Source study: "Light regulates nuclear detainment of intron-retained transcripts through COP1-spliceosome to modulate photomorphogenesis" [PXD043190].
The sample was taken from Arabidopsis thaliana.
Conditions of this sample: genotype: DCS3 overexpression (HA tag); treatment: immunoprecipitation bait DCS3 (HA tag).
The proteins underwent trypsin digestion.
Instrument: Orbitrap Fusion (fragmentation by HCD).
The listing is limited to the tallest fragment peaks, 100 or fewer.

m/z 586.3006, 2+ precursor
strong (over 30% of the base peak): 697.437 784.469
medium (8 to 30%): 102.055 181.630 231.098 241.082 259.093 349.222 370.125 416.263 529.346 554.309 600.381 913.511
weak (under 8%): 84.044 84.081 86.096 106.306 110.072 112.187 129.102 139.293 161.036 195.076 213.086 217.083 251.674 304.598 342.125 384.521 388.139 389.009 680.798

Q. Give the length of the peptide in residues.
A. Its length is 11 residues.

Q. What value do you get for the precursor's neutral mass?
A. With 1.00728 as the proton mass, (m/z − 1.00728) × 2 = 1170.587 Da.

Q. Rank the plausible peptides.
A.
* EEESPALGAIR	high, 99%

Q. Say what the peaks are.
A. [(416.263, "y(4)"), (529.346, "y(5)"), (600.381, "y(6)"), (697.437, "y(7)"), (349.222, "y(7)^2"), (784.469, "y(8)"), (913.511, "y(9)"), (259.093, "b(2)"), (388.139, "b(3)"), (241.082, "b(2)-H2O"), (370.125, "b(3)-H2O"), (102.055, "a(1)"), (231.098, "a(2)"), (217.083, "ES internal"), (84.044, "imm. E-H2O"), (86.096, "imm. L/I")]

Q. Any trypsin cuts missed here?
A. The peptide contains none.

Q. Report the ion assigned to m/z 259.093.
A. m/z 259.093 is due to b(2), that is, the first 2 residues (EE), charge 1+.